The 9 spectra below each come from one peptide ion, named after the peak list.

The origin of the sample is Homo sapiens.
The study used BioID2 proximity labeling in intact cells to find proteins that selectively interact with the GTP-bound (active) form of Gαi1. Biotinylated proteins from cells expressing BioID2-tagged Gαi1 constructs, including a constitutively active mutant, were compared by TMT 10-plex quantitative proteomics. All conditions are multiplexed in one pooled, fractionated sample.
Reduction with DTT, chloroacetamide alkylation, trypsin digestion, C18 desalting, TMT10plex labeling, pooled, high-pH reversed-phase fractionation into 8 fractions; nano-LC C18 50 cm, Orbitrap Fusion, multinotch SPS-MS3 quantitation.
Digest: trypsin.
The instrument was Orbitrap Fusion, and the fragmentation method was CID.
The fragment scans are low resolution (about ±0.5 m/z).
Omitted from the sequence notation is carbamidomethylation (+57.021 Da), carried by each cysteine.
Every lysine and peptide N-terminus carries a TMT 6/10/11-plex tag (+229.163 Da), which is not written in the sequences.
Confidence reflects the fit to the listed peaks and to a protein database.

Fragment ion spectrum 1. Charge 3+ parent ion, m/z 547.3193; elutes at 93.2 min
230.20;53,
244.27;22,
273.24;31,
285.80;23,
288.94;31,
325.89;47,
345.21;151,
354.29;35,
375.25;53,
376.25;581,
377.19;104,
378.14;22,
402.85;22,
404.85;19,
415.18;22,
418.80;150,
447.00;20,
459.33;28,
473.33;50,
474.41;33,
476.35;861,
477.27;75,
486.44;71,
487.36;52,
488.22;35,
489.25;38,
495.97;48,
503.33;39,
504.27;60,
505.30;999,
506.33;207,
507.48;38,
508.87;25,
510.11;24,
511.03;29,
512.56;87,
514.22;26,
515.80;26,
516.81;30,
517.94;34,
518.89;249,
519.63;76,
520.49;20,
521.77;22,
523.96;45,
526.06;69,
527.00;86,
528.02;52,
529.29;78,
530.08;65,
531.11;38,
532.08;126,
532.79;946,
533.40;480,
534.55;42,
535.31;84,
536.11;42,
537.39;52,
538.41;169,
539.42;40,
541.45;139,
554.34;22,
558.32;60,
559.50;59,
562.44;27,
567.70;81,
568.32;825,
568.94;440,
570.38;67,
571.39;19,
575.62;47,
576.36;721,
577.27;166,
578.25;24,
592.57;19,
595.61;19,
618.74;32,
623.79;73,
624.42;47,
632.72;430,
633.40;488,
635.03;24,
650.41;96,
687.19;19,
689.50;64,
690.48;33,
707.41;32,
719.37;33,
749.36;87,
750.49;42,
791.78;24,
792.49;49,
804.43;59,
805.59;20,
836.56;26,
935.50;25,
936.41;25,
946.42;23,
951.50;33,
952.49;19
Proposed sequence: HGLIGEDLAEK (confidence 0.99)
Mods: only the fixed ones
Calculated mass: 1638.9347 Da
Fragment ions:
mz,ion
345.21,y4++ or b5-H2O++
376.25,y1
377.19,y1 isotope
418.80,b6++
476.35,b7++
505.30,y2
506.33,y2 isotope
532.79,b8++
537.39,b3
541.45,parent-H2O+++
568.32,b9++
576.36,y3
577.27,y3 isotope
632.72,b10++
650.41,b4
707.41,b5
804.43,y5
805.59,y5 isotope
836.56,b6
951.50,b7
952.49,b7 isotope

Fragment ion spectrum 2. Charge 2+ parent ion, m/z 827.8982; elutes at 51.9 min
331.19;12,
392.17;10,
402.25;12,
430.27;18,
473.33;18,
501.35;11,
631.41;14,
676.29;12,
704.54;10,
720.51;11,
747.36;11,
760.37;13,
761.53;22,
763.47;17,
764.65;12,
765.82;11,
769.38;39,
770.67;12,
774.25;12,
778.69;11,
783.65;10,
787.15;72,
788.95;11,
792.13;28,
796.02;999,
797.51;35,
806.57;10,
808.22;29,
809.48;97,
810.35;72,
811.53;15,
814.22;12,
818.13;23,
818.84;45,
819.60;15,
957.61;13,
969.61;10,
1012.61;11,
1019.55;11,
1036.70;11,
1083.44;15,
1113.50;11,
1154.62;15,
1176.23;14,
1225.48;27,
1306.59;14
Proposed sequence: TVAATNM[Oxidation]NEESSR (confidence 0.90)
Mods: oxidation on M7
Calculated mass: 1653.7831 Da
Fragment ions:
mz,ion
769.38,b6-H2O
818.84,parent-H2O++
1225.48,y11

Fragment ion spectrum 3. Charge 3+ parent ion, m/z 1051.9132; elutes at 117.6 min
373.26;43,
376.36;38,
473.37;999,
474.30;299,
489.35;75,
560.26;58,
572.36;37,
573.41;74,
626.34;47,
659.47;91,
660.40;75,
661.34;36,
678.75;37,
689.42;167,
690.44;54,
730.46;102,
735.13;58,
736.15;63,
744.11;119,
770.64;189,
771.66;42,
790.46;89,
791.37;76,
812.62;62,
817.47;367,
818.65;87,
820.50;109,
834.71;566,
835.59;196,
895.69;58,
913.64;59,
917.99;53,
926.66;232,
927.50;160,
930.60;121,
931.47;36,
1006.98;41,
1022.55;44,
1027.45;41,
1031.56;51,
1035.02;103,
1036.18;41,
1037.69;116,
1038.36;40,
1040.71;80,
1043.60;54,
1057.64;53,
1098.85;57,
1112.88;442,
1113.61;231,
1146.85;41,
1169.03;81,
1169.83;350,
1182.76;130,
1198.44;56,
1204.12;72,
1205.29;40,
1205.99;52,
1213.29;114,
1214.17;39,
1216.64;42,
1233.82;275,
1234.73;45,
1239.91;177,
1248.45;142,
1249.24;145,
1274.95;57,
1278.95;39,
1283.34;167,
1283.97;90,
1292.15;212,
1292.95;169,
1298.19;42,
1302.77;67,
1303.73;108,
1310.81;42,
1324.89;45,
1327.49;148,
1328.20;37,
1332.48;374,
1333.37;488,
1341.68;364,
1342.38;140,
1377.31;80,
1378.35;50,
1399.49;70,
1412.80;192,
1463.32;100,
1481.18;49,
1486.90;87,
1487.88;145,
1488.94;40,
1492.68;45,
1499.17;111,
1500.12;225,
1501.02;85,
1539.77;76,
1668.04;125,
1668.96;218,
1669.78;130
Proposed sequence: TASAETPRPSQLAQPSPFQLSASVPK (confidence 0.99)
Mods: only the fixed ones
Calculated mass: 3152.7236 Da
Fragment ions:
mz,ion
376.36,y1
473.37,y2
474.30,y2 isotope
489.35,b3
560.26,b4
572.36,y3
659.47,y4
689.42,b5
690.44,b5 isotope
730.46,y5
744.11,y12++
770.64,b13++
790.46,b6
817.47,y6
818.65,y6 isotope
834.71,b14++
913.64,y7-NH3
926.66,b16++
930.60,y7
931.47,y7 isotope
1040.71,y8-H2O
1043.60,b8
1112.88,b19++
1169.03,b20++
1182.76,y20++
1248.45,b22++
1292.15,b23++
1302.77,y10
1333.37,y23++
1341.68,b24++
1486.90,y12
1539.77,b13
1668.04,b14
1668.96,y14-NH3
1669.78,y14-NH3 isotope

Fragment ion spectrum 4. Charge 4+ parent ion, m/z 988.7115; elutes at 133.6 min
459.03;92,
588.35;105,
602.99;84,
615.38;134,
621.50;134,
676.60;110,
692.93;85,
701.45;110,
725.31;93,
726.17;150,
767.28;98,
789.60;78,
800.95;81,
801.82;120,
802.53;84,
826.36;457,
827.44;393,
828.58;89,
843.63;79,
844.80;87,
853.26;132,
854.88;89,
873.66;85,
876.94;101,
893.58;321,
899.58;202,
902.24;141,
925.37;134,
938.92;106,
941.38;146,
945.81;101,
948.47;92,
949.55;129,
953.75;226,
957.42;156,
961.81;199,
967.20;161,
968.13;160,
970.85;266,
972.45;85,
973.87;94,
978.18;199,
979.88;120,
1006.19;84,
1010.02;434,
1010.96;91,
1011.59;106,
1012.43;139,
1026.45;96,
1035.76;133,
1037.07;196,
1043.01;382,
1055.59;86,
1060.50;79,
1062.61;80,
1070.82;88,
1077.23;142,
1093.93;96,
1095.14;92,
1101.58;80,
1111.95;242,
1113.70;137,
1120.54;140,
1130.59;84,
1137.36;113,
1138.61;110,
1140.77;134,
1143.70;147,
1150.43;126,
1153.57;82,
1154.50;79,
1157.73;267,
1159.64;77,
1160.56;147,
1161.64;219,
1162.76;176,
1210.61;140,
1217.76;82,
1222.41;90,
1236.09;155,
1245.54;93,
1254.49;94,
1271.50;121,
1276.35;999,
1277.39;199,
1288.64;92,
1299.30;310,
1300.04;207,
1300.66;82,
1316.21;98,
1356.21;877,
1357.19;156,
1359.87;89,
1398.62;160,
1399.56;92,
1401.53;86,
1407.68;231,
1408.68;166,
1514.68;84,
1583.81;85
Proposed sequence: SANIPDPLTPSESTQELHASDMPEYSVTNEFCR (confidence 0.99)
Mods: only the fixed ones
Calculated mass: 3950.8142 Da
Fragment ions:
mz,ion
615.38,b4
725.31,y5
826.36,y6
925.37,y7
1010.02,y26+++ or b26+++
1012.43,y8
1138.61,b9
1210.61,b21++
1217.76,b10-H2O
1276.35,b22++
1401.53,y11
1407.68,y24++

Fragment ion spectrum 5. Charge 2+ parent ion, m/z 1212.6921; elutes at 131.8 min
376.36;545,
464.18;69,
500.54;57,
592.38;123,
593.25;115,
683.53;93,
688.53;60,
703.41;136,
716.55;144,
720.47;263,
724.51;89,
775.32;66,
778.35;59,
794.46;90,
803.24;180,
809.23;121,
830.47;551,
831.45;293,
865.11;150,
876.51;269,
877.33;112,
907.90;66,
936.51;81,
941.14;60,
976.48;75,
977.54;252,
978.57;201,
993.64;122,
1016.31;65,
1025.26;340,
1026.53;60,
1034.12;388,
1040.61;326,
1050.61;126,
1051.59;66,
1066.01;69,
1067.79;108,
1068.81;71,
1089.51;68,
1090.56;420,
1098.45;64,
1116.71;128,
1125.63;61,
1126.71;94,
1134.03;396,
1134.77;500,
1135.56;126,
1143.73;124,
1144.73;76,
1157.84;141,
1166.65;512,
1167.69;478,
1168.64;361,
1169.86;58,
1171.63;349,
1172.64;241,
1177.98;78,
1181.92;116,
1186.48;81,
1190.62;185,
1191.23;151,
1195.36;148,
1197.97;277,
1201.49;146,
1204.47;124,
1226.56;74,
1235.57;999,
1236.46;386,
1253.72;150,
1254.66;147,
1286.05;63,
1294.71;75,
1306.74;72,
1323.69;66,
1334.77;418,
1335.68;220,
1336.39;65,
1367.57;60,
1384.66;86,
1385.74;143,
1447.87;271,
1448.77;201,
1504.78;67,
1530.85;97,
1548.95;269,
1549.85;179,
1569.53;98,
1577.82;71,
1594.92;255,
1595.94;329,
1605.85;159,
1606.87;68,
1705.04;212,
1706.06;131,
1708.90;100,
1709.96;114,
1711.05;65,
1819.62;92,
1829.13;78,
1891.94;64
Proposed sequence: EKNPLMYLTGVQTDK (confidence 0.99)
Mods: only the fixed ones
Calculated mass: 2423.3703 Da
Fragment ions:
mz,ion
376.36,y1
592.38,y3
688.53,a2
703.41,y4-NH3
716.55,b2
720.47,y4
724.51,b8++
830.47,b3
831.45,b3 isotope
876.51,y6
877.33,y6 isotope
977.54,y7
978.57,y7 isotope
1025.26,b14++
1040.61,b5
1090.56,y8
1143.73,a6
1171.63,b6
1172.64,b6 isotope
1253.72,y9
1254.66,y9 isotope
1306.74,a7
1334.77,b7
1335.68,b7 isotope
1384.66,y10
1447.87,b8
1448.77,b8 isotope
1530.85,b9-H2O
1548.95,b9
1549.85,b9 isotope
1577.82,y12-NH3
1594.92,y12
1605.85,b10
1606.87,b10 isotope
1705.04,b11
1706.06,b11 isotope
1708.90,y13
1709.96,y13 isotope

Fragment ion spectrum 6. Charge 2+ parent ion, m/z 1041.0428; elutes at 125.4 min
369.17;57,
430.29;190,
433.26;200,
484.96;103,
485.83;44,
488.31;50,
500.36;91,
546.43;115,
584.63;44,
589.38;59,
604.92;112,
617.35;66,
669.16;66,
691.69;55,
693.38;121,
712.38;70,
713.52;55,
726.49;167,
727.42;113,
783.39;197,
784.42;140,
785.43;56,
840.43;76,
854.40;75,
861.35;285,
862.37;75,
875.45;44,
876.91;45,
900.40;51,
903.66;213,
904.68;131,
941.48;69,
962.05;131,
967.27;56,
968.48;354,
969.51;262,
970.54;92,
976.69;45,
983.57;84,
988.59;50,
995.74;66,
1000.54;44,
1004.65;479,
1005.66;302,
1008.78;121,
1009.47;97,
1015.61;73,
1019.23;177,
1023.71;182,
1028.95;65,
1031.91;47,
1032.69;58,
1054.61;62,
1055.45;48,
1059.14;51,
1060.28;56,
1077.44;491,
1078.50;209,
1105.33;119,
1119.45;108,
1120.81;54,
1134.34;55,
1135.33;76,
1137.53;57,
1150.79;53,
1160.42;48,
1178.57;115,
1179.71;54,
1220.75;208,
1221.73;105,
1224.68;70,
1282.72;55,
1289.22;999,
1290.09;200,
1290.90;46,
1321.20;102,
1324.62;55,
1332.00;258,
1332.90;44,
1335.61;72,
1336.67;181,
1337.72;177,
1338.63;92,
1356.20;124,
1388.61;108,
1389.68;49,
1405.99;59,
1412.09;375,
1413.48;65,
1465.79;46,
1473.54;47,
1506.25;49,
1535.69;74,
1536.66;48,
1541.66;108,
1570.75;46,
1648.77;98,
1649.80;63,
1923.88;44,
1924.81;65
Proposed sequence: GSNEEDTDTPLFIGK (confidence 0.99)
Mods: only the fixed ones
Calculated mass: 2080.0730 Da
Fragment ions:
mz,ion
433.26,y2
488.31,b3
546.43,y3
589.38,a4
617.35,b4
693.38,y4
854.40,y13++
861.35,b6
862.37,b6 isotope
903.66,y6
904.68,y6 isotope
1004.65,y7
1005.66,y7 isotope
1077.44,b8
1078.50,b8 isotope
1160.42,b9-H2O
1178.57,b9
1179.71,b9 isotope
1220.75,y9
1221.73,y9 isotope
1388.61,b11
1389.68,b11 isotope
1535.69,b12
1536.66,b12 isotope
1648.77,b13
1649.80,b13 isotope

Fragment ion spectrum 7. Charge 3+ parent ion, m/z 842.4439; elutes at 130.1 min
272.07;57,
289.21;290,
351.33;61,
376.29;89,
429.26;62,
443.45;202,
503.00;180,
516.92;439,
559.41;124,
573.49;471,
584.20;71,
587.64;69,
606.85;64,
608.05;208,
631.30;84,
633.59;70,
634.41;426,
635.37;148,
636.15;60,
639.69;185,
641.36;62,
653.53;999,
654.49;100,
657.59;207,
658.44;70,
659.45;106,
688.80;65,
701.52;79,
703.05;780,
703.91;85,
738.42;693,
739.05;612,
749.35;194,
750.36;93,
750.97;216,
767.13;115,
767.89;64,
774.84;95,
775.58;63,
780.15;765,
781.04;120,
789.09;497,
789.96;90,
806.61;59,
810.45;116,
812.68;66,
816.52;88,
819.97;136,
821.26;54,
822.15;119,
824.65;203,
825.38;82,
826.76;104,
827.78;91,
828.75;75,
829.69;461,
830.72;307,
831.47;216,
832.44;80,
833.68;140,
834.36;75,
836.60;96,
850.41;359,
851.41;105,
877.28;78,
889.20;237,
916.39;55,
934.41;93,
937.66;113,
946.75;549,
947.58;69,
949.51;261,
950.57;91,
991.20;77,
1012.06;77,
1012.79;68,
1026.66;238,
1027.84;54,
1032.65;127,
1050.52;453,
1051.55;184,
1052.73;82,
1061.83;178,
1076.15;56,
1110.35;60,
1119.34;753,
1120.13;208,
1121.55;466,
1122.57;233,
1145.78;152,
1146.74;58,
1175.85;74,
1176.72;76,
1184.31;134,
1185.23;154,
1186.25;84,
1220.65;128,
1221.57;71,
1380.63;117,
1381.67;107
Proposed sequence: KNPSFICVATVTDMVDNR (confidence 0.99)
Mods: only the fixed ones
Calculated mass: 2524.3184 Da
Fragment ions:
mz,ion
272.07,y2-NH3
289.21,y2
351.33,b2++
443.45,b4++
516.92,b5++ or y9-H2O++
559.41,a1
573.49,b6++
634.41,y5
635.37,y5 isotope
653.53,b7++
701.52,b2
703.05,b8++
738.42,b9++
749.35,y6
750.36,y6 isotope
780.15,b10-H2O++
789.09,b10++
829.69,b11-H2O++
836.60,parent-H2O+++
850.41,y7
851.41,y7 isotope
889.20,b12++
937.66,b13-H2O++
946.75,b13++
949.51,y8
950.57,y8 isotope
1012.06,b14++
1032.65,b5
1050.52,y9
1051.55,y9 isotope
1061.83,b15++
1119.34,b16++
1121.55,y10
1122.57,y10 isotope
1145.78,b6
1146.74,b6 isotope
1220.65,y11
1221.57,y11 isotope
1380.63,y12
1381.67,y12 isotope

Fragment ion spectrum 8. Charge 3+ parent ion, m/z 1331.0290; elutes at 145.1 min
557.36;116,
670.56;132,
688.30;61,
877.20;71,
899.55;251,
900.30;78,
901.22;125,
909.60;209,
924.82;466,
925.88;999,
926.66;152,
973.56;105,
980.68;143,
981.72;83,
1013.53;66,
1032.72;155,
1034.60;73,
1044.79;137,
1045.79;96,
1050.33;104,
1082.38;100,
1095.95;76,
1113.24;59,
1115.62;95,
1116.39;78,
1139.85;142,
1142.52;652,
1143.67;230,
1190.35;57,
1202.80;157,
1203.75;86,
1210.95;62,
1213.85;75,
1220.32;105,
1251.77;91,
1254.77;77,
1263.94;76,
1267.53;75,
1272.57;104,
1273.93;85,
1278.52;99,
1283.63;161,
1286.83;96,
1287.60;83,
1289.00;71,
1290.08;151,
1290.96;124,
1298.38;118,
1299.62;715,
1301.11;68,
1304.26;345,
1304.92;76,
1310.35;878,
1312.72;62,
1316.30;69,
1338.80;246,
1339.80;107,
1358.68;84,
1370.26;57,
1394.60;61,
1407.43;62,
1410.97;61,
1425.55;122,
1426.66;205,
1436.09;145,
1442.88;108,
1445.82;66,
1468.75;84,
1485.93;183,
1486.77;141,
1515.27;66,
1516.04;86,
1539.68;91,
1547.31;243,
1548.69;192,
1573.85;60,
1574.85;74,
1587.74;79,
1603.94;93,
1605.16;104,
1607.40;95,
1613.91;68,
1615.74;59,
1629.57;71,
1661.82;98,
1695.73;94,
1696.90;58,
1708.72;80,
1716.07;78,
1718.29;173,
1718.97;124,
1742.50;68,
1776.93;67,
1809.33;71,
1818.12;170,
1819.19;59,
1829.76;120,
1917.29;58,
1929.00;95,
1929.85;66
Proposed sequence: VLDINDNEPVFTQDVFVGSVEELSAAHTLVM[Oxidation]K (confidence 0.90)
Mods: oxidation on M31
Calculated mass: 3990.0702 Da
Fragment ions:
mz,ion
557.36,b3
670.56,b4
899.55,b6
973.56,y6
1013.53,b7
1044.79,y7
1045.79,y7 isotope
1115.62,y8
1142.52,b8
1143.67,b8 isotope
1202.80,y9
1203.75,y9 isotope
1338.80,b10
1339.80,b10 isotope
1425.55,y24++
1468.75,b11-NH3
1485.93,b11
1486.77,b11 isotope
1573.85,y12
1661.82,y28++
1718.29,y29++
1929.00,b15
1929.85,b15 isotope

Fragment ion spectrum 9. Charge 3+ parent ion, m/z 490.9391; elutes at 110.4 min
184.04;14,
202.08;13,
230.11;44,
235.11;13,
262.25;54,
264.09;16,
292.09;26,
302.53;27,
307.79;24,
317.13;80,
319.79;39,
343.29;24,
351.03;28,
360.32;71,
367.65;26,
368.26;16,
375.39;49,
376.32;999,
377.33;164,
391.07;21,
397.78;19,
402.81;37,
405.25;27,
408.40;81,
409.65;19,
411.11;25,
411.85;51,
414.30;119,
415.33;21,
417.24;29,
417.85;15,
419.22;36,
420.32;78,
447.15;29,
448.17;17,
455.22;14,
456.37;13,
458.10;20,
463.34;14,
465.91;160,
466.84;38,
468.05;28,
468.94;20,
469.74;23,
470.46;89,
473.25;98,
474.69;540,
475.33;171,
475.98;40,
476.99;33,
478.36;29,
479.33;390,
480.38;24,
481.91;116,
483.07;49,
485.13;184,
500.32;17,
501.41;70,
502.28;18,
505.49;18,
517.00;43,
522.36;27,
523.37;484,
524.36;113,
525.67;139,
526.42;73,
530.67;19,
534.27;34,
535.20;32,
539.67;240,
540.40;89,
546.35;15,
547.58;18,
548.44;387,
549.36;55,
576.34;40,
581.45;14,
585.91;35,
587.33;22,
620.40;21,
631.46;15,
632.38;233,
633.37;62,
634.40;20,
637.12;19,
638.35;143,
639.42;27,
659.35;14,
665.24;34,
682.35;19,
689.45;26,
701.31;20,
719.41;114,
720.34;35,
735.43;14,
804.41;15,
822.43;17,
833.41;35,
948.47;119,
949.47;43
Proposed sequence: LASMSNDFK (confidence 0.99)
Mods: only the fixed ones
Calculated mass: 1469.7954 Da
Fragment ions:
mz,ion
343.29,b1
376.32,y1
377.33,y1 isotope
408.40,b6-H2O++
414.30,b2
415.33,b2 isotope
417.24,b6++
420.32,y5++
465.91,b7-H2O++
473.25,a3
474.69,b7++
485.13,parent-H2O+++
501.41,b3
502.28,b3 isotope
523.37,y2
524.36,y2 isotope
548.44,b8++
620.40,y3-H2O
632.38,b4
633.37,b4 isotope
638.35,y3
639.42,y3 isotope
719.41,b5
720.34,b5 isotope
833.41,b6
948.47,b7
949.47,b7 isotope